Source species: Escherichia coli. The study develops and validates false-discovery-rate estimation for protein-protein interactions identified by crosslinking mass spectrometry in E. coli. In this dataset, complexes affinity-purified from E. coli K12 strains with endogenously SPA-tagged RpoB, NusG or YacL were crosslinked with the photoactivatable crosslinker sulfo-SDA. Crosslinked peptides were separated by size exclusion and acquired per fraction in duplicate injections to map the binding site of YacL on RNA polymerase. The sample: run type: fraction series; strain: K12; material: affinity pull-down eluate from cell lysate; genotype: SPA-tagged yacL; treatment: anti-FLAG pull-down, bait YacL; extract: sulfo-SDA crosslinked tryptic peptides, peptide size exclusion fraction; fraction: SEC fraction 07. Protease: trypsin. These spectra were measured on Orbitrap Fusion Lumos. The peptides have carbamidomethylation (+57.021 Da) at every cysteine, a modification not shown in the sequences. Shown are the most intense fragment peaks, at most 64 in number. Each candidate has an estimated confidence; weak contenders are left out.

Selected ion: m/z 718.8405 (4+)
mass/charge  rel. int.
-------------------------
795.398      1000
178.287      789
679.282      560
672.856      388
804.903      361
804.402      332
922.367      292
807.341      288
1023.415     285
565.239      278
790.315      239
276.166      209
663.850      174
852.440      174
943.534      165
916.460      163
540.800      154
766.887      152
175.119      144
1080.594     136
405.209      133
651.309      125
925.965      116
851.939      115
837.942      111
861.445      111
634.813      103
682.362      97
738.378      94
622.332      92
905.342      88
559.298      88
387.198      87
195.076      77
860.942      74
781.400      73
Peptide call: EPIPVRPTAHYTMGGIETDQNCETR, 90%
PTMs: only the fixed ones
Formula: C120H190N36O42S2
Precursor mass error: +1.7 ppm
Explained intensity: 78%
Species: Escherichia coli
Order taken from the database: E1-G15
Fragment annotation:
175.119,y1
276.166,y2
387.198,y3-H2O
405.209,y3
540.800,b10-H2O++
565.239,y4
622.332,b11-H2O++
672.856,b12-H2O++
679.282,y5
738.378,b13-H2O++
766.887,b14-H2O++
790.315,y6-NH3
795.398,b15-H2O++
804.402,b15++
804.903,b15++ M+1
807.341,y6
851.939,b16-H2O++
852.440,b16-H2O++ M+1
860.942,b16++
861.445,b16++ M+1
905.342,y7-NH3
916.460,b17-H2O++
922.367,y7
943.534,b9-H2O
1023.415,y8
1080.594,b10-H2O